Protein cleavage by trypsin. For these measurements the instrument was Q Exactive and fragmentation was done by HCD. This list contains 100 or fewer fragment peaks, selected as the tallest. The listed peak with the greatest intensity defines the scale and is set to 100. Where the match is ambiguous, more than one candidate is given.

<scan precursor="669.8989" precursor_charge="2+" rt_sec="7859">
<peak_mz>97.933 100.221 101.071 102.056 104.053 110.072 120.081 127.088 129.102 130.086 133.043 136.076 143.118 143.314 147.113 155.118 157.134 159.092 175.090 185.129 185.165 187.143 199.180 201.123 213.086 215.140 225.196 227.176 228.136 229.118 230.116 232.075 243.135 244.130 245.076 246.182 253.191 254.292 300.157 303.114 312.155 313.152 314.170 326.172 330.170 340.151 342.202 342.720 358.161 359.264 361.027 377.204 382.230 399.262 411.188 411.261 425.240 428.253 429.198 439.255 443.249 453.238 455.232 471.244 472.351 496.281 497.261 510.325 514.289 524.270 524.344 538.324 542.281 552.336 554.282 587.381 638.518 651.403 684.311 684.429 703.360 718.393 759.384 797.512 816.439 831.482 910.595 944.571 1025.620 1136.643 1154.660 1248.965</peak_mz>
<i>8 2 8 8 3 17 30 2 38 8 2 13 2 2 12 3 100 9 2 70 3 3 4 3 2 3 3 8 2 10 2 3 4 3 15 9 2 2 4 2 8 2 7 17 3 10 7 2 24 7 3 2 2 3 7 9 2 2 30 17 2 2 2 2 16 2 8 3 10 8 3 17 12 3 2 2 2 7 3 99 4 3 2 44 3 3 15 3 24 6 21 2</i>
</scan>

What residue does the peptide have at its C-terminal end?
K (lysine).

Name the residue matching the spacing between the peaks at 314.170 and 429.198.
Peak-to-peak difference 115.028; matches aspartate (D), residue mass 115.027.

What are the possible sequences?
ALEDILPDLLVK
Est. probability: 0.99

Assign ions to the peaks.
y1+	147.113
y2+	246.182
y3+	359.264
y4+	472.351
y5+	587.381
y6+	684.429
y6++	342.720
y7+	797.512
y7++	399.262
y8+	910.595
y9+	1025.620
y10+	1154.660
b2+	185.129
b3+	314.170
b4+	429.198
b5+	542.281
y1-H2O+	129.102
y1-NH3+	130.086
y10-H2O+	1136.643
b4-H2O+	411.188
b5-H2O+	524.270
a2+	157.134
a5+	514.289
int(IL-CO)	199.180
int(DI-CO)	201.123
int(PD)	213.086
int(LE-CO)	215.140
int(IL)	227.176
int(DI)	229.118
int(LE)	243.135
int(ED)	245.076
int(LPD)	326.172
int(LED-H2O)	340.151
int(DIL)	342.202
int(LED)	358.161
int(DILP)	439.255
int(LEDI)	471.244
int(PDLLV)	538.324
imm E	102.056

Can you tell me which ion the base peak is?
For m/z 157.134, the assignment is a2+: the first 2 residues (AL), charge 1+, minus CO.

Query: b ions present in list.
b2, b3, b4 and b5.